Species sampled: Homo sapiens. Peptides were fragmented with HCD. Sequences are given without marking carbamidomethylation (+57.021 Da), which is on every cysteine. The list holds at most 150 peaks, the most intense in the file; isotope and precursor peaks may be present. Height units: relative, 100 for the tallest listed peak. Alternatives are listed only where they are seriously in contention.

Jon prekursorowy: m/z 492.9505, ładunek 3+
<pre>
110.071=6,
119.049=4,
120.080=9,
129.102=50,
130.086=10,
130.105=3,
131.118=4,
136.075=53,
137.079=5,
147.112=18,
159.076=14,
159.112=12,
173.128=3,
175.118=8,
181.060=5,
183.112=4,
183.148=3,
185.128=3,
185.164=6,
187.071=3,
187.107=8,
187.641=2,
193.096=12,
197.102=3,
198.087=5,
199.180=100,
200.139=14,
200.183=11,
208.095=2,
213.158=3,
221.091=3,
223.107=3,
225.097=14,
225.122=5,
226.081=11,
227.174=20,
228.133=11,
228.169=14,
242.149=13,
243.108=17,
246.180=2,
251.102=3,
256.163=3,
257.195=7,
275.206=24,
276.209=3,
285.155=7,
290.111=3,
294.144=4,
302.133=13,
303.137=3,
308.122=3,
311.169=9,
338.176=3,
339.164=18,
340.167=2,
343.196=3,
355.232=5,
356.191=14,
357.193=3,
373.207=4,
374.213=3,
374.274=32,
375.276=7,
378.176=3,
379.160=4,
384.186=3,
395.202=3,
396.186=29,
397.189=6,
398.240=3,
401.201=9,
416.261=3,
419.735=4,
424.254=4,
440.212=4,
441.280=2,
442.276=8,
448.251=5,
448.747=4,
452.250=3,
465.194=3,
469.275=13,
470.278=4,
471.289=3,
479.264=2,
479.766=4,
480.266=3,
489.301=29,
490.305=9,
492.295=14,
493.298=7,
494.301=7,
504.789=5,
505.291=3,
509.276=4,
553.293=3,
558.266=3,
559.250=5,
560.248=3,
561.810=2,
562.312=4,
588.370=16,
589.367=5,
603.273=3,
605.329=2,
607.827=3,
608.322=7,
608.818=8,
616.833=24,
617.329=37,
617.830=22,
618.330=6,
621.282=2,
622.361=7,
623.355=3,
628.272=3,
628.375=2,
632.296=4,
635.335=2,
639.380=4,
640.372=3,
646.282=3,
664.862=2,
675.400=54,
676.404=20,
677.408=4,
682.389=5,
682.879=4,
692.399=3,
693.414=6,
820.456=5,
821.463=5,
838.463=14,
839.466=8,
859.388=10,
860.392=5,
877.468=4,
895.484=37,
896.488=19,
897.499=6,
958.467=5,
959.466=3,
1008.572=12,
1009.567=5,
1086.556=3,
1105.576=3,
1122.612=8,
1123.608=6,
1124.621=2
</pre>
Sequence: LLQNLGYSVDVKK (99%)
Formula: C67H113N17O20
Calculated mass: 1475.8348 Da
Observed mass: 1475.830 Da
Order not shown by the fragments: none
Assigned peaks:
147.11 → y1
275.21 → y2
374.27 → y3
187.64 → y3(2+)
489.30 → y4
588.37 → y5
675.40 → y6
838.46 → y7
419.74 → y7(2+)
895.48 → y8
448.25 → y8(2+)
1008.57 → y9
504.79 → y9(2+)
1122.61 → y10
561.81 → y10(2+)
227.17 → b2
355.23 → b3
469.28 → b4
639.38 → b6
129.10 → y1-18
130.09 → y1-17
257.20 → y2-18
471.29 → y4-18
820.46 → y7-18
877.47 → y8-18
1105.58 → y10-17
553.29 → y10-17(2+)
616.83 → y11-18(2+)
617.33 → y11-17(2+)
452.25 → b4-17
199.18 → a2
441.28 → a4
159.11 → internal SV-28
187.11 → internal SV
193.10 → internal GY-28
200.14 → internal NL-28
221.09 → internal GY
223.11 → internal YS-28
228.13 → internal NL
228.17 → internal VK
242.15 → internal LQ
243.11 → internal QN
251.10 → internal YS
285.16 → internal NLG
290.11 → internal GYS-18
302.13 → internal SVD
308.12 → internal GYS
343.20 → internal DVK
356.19 → internal LQN
401.20 → internal SVDV
465.19 → internal YSVD
136.08 → imm Y
130.11 → y1-18 iso1
137.08 → imm Y iso1
200.18 → a2 iso1
276.21 → y2 iso1
303.14 → internal SVD iso1
357.19 → internal LQN iso1
375.28 → y3 iso1
470.28 → b4 iso1
490.31 → y4 iso1
505.29 → y9(2+) iso1
617.83 → y11-17(2+) iso1
618.33 → y11-17(2+) iso2
676.40 → y6 iso1
677.41 → y6 iso2
821.46 → y7-18 iso1
839.47 → y7 iso1
896.49 → y8 iso1
897.50 → y8 iso2
1009.57 → y9 iso1
1123.61 → y10 iso1